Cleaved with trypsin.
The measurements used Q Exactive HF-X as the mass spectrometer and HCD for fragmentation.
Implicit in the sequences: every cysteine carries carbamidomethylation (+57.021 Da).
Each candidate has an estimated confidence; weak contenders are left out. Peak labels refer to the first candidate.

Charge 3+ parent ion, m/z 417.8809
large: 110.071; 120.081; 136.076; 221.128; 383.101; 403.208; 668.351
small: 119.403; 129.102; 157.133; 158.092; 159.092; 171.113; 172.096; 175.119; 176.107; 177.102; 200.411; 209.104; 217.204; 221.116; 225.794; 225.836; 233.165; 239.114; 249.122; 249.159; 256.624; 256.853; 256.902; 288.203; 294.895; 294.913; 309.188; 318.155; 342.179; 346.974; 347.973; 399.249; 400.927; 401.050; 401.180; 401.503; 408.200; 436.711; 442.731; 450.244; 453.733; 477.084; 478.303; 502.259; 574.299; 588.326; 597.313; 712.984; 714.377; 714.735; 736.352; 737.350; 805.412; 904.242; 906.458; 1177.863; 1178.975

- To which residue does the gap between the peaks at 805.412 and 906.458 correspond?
  The residue mass of threonine (T) is 101.048, which matches the gap of 101.046.

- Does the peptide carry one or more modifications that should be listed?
  No, nothing to report.

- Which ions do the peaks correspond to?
  175.119 is y1 +R, 450.244 is y3 +FQ, 597.313 is y4 +F, 668.351 is y5 +A, 805.412 is y6 +H, 403.208 is y6^2, 906.458 is y7 +T, 453.733 is y7^2, 502.259 is y8^2 +P, 249.122 is b2 +TF, 158.092 is y1-17, 221.128 is a2, 209.104 is internal HA, 239.114 is internal TH, 110.071 is H immonium, 120.081 is F immonium

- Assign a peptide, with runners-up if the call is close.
  #1 TFPTHAFFQR | firm

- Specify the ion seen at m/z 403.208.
  The identity of the m/z 403.208 peak is y6^2: the last 6 residues (HAFFQR), charge 2+.

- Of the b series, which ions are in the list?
  b2.